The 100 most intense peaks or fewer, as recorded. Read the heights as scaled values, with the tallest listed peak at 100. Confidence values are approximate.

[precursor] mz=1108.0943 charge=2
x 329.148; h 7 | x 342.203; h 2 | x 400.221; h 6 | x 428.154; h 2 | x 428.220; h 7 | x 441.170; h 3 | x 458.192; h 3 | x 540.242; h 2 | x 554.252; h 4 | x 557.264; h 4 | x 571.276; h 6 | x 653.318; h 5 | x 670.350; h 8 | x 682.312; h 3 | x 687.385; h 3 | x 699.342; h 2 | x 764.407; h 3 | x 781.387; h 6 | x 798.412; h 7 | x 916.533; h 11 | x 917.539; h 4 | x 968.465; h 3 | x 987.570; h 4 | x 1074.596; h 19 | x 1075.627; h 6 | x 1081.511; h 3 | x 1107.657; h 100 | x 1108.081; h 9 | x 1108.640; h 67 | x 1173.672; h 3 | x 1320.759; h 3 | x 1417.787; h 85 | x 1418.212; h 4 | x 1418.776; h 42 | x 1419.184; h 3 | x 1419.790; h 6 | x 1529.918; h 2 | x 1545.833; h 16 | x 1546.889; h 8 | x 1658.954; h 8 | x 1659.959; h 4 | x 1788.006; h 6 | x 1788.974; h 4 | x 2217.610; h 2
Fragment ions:
1417.787: y13+
1074.596: y10+
1545.833: y14+
916.533: y8+
670.350: b6+
1658.954: y15+
798.412: b7+
428.220: b4+
329.148: b3+
781.387: b7-NH3+
400.221: a4+
1788.006: y16+
653.318: b6-NH3+
557.264: b5+
987.570: y9+
917.539: y8+ isotope
1659.959: y15+ isotope
1320.759: y12+
764.407: y14-H2O++
458.192: int. DNVE
1173.672: y11+
342.203: int. VEL
540.242: b5-NH3+
Best hit: VDNVELQPFVSAPSMSIIIR
Conf.: 99%
Mods: none | Monoisotopic mass: 2214.1718 Da | Matched intensity: 44% | Bond coverage: 10 of 19 | Observed mass: 2214.174 Da | Order not shown by the fragments: V1-N3, P13-R20

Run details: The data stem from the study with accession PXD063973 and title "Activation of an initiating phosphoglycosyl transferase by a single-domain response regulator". Taxon: Myxococcus xanthus DK 1622. Recorded for this sample: strain: DK1622 background; material: cells. Proteins were cut into peptides with trypsin. Run on Orbitrap Exploris 480, fragmented with HCD.